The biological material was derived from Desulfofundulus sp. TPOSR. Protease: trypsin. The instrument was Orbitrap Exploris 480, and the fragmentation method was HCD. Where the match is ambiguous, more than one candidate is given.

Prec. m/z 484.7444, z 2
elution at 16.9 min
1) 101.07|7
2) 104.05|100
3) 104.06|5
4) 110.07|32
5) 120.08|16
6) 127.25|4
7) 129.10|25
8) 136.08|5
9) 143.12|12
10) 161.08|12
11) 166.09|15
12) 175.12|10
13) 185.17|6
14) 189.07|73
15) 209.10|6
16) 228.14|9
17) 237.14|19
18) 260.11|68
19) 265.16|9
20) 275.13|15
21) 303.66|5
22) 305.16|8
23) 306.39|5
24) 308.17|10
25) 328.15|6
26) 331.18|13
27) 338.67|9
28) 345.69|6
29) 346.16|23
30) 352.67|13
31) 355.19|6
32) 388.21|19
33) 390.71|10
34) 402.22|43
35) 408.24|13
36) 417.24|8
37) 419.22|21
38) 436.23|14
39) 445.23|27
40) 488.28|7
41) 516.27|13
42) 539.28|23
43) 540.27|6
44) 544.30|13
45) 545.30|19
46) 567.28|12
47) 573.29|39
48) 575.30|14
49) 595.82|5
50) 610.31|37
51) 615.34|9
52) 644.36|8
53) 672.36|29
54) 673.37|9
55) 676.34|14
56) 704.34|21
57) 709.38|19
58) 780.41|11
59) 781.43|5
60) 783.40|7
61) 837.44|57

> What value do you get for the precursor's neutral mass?
967.474 Da. Working: subtract the proton mass 1.00728 from the m/z, then multiply by 2.

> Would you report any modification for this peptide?
No, none.

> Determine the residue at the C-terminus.
F = phenylalanine.

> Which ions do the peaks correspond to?
M immonium (104.05), H immonium (110.07), F immonium (120.08), a2 (161.08), y1 (166.09), b2 (189.07), AH internal (209.10), GAV internal (228.14), HV internal (237.14), b3 (260.11), y2 (265.16), HH internal (275.13), VAH internal (308.17), AHH internal (346.16), b7++ (352.67), y6++ (355.19), y7++ (390.71), y3 (402.22), y8++ (419.22), VAHH internal (445.23), y4 (539.28), b6 (567.28), y5 (610.31), a7 (676.34), b7 (704.34), y6 (709.38), y8 (837.44)

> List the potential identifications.
  MGAVAHHVF	firm

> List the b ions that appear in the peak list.
b2, b3, b6 and b7.